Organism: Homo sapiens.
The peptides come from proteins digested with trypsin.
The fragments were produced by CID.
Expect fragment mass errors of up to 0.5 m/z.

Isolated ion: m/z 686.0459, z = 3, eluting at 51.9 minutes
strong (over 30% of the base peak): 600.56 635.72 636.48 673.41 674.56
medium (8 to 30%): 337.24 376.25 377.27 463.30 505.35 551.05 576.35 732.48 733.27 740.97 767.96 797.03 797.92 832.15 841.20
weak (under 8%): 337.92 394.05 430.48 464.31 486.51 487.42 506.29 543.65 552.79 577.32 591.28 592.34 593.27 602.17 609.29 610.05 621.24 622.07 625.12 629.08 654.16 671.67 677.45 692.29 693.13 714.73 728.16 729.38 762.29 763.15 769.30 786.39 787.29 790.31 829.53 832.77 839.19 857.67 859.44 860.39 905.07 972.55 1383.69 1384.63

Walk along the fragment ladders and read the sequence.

Given a precursor m/z of 686.0459 and a charge of 3+, the neutral mass equals 2055.116 Da.

The y ladder begins at 19.018 (water plus a proton) and is read from the C-terminus:
y1 376.25: +357.23 = K(+229.16)
y2 505.35: +129.10 = E
y3 576.35: +71.00 = A
y4 673.41: +97.06 = P
y5 786.39: +112.98 = L/I
y6 857.67: +71.28 = A
MH+ - last y ion: 1198.45 = an unresolved gap

b series, reading in from the N-terminus, initial value a proton (1.007):
b? 602.17: +601.16 = a gap consistent with W + W, after taking off the terminal +229.16
b? 762.29: +160.12 = C(+57.02)
b? 859.44: +97.15 = P
b? 972.55: +113.11 = L/I
b? 1383.69: +411.14 = an unresolved gap

Joining the ladders at b 972.55 and y 857.67: 226.91 = tentatively A + R, or L/I + N, or Q + V, order unknown

These steps get as far as [601.16 Da]C[Carbamidomethyl]PL[226.91 Da]ALPAEK[TMT6plex], leaving the gaps open. Read L as L or I.

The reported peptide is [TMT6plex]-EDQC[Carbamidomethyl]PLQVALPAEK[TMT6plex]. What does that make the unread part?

601.16 Da is [TMT6plex]-EDQ, whose residues add up to 601.291.
226.91 Da is QV, whose residues add up to 227.127.
Whole peptide: calculated 2055.108 Da, measured 2055.116.

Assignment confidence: high, 99%
Labelled peaks:
- y1 +K[TMT6plex], 376.25
- y2 +E, 505.35
- y3 +A, 576.35
- y4 +P, 673.41
- y4^2, 337.24
- y5 +L, 786.39
- y6 +A, 857.67
- y11^2, 728.16
- b3 +[TMT6plex]-EDQ, 602.17
- b4 +C[Carbamidomethyl], 762.29
- b5 +P, 859.44
- b6 +L, 972.55
- b7^2 +Q, 551.05
- b8^2 +V, 600.56
- b9^2 +A, 635.72
- b10 +L, 1383.69
- b11^2 +P, 740.97
- b13^2 +AE, 841.20
- b13-18^2, 832.15
- y2 iso1, 506.29
- b4 iso1, 763.15